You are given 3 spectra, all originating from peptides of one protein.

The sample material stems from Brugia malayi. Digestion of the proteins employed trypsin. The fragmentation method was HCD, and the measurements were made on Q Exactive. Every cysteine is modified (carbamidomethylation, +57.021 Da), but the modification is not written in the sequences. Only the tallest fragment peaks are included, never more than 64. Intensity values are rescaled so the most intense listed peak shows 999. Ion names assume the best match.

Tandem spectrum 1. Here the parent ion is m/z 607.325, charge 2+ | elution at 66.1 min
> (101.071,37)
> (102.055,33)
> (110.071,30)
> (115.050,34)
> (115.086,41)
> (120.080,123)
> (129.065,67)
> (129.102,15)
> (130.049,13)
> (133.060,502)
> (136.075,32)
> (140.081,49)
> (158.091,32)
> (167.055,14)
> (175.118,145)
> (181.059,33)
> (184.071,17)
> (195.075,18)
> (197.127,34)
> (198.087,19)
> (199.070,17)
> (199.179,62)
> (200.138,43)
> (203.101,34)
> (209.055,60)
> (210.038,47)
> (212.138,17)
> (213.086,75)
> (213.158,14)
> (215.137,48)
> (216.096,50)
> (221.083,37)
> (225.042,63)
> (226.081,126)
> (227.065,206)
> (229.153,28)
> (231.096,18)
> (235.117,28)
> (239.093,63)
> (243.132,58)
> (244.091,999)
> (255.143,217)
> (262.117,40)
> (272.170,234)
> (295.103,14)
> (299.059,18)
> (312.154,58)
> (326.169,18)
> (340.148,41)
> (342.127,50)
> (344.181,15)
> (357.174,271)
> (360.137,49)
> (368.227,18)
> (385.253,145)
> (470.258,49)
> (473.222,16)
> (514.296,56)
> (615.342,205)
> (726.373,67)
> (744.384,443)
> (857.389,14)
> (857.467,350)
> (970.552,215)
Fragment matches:
y1 175.118
y2 272.170
y3 385.253
y4 514.296
y5 615.342
y6 744.384
y7 857.467
y8 970.552
b2 244.091
b3 357.174
b4 470.258
y1-NH3 158.091
y2-NH3 255.143
y3-NH3 368.227
y6-H2O 726.373
b2-H2O 226.081
b2-NH3 227.065
b3-NH3 340.148
a2 216.096
ET-CO internal 203.101
ET-H2O internal 213.086
IE-CO internal 215.137
ET internal 231.096
IE internal 243.132
IET-H2O internal 326.169
ETE-H2O internal 342.127
IET internal 344.181
ETE internal 360.137
IETE internal 473.222
immonium Q 101.071
immonium E 102.055
Proposed sequence: DQLIETEIPR, 0.99

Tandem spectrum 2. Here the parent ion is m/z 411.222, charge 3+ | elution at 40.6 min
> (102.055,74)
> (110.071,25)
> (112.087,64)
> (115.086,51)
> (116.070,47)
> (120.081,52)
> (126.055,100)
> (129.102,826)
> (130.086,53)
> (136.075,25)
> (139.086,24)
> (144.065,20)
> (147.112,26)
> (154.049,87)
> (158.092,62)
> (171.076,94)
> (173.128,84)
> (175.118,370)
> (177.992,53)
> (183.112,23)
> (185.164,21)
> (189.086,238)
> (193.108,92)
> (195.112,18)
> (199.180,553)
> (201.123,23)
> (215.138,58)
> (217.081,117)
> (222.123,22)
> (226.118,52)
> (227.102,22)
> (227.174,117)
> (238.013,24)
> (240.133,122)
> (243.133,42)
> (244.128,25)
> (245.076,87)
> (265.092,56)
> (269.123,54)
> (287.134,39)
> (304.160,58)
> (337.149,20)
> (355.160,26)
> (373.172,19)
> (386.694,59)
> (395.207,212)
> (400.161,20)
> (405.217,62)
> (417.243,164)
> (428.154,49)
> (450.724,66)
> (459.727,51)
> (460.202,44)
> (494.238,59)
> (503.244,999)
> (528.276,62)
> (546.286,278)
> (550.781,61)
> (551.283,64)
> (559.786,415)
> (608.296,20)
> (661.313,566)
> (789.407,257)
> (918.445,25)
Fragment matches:
y1 175.118
y2 304.160
y3 417.243
y4 546.286
y5 661.313
y6 789.407
y6^2+ 395.207
y7 918.445
y7^2+ 459.727
y8^2+ 503.244
y9^2+ 559.786
b2 227.174
y1-NH3 158.092
y2-NH3 287.134
y4-H2O 528.276
y6-NH3^2+ 386.694
y7-H2O^2+ 450.724
y8-H2O^2+ 494.238
y9-H2O^2+ 550.781
a2 199.180
parent-H2O^3+ 405.217
LS-CO internal 173.128
LS-H2O internal 183.112
SE-CO internal 189.086
LS internal 201.123
EL-CO internal 215.138
SE internal 217.081
EL internal 243.133
KD internal 244.128
DE internal 245.076
EKD-H2O internal 355.160
EKD internal 373.172
SEKD internal 460.202
immonium E 102.055
immonium R-NH3 112.087
y9-H2O^2+ iso1 551.283
Proposed sequence: LLSEKDELER, 0.99

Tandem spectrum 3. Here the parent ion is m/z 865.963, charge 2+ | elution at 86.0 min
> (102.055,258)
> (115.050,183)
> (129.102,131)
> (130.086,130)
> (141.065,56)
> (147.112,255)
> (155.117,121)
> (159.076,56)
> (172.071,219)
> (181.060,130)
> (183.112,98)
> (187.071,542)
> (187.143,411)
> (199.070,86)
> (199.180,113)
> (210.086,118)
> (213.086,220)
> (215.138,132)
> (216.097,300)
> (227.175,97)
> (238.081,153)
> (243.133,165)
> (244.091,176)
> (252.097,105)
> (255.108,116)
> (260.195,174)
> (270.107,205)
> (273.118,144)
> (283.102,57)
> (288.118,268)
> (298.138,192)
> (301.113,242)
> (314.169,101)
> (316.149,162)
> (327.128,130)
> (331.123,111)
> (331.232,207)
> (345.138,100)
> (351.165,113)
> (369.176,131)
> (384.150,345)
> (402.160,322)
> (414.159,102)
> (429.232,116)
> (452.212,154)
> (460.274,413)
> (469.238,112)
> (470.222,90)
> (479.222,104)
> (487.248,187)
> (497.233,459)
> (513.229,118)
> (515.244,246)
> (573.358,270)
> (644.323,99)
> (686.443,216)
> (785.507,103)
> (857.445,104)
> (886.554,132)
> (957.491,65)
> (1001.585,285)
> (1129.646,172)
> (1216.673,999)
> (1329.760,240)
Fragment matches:
y1 147.112
y2 260.195
y3 331.232
y4 460.274
y5 573.358
y6 686.443
y7 785.507
y8 886.554
y9 1001.585
y10 1129.646
y11 1216.673
y12 1329.760
b2 115.050
b3 172.071
b4 301.113
b5 402.160
b6 515.244
y1-H2O 129.102
y1-NH3 130.086
b4-H2O 283.102
b5-H2O 384.150
b6-H2O 497.233
a4 273.118
a6 487.248
parent-NH3^2+ 857.445
GE-CO internal 159.076
GE internal 187.071
TI-CO internal 187.143
LI-CO internal 199.180
TI internal 215.138
SQ internal 216.097
LI internal 227.175
IE internal 243.133
QD internal 244.091
GET-H2O internal 270.107
GET internal 288.118
DTV-H2O internal 298.138
IEA internal 314.169
DTV internal 316.149
QDT-H2O internal 327.128
SQD internal 331.123
QDT internal 345.138
DTVL internal 429.232
immonium E 102.055
Proposed sequence: GGGETISQDTVLIEAIK, 0.99

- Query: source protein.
  Major antigen (Bma-lfi-1.2, A0A4E9EQ38).